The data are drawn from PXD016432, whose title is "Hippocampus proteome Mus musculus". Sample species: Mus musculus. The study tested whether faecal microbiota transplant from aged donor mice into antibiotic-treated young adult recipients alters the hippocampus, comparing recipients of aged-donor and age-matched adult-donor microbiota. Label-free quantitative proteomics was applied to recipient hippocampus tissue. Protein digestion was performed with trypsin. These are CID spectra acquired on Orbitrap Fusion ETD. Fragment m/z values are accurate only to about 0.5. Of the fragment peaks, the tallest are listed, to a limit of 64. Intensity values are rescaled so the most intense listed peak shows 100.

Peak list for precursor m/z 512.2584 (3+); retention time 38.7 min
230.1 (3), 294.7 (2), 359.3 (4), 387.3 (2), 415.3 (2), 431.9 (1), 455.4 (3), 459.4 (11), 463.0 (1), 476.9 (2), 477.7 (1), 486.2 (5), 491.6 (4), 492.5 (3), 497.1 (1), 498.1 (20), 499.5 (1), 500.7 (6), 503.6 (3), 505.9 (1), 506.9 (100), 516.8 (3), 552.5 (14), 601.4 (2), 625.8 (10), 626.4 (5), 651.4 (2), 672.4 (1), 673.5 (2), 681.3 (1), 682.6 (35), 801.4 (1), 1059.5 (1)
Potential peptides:
1. [+43.0058]-KLFADAEEEQRR | 0.85
2. none of these | 0.15
Modifications: carbamylation on the N-terminus | Monoisotopic mass: 1533.7536 Da | Precursor mass error: -0.1 ppm | Explained intensity: 35% | Protein match: Vesicle-fusing ATPase (Nsf, P46460) | Position in protein: 304-315 | Taxon: Mus musculus | Observed mass: 1533.753 Da
Assigned peaks:
230.1 3 y(3) 2+
294.7 2 unknown
359.3 4 y(5) 2+
387.3 2 unknown
415.3 2 unknown
431.9 1 unknown
455.4 3 y(11) 3+
459.4 11 y(3)
463.0 1 unknown
476.9 2 unknown
477.7 1 unknown
486.2 5 unknown
491.6 4 unknown
492.5 3 unknown
497.1 1 unknown
498.1 20 unknown
499.5 1 unknown
500.7 6 unknown
503.6 3 b(4)
505.9 1 unknown
506.9 100 unknown
516.8 3 y(8) 2+
552.5 14 y(9) 2+
601.4 2 b(5)-NH3
625.8 10 y(10) 2+
626.4 5 unknown
651.4 2 unknown
672.4 1 unknown
673.5 2 unknown
681.3 1 unknown
682.6 35 y(11) 2+
801.4 1 unknown
1059.5 1 unknown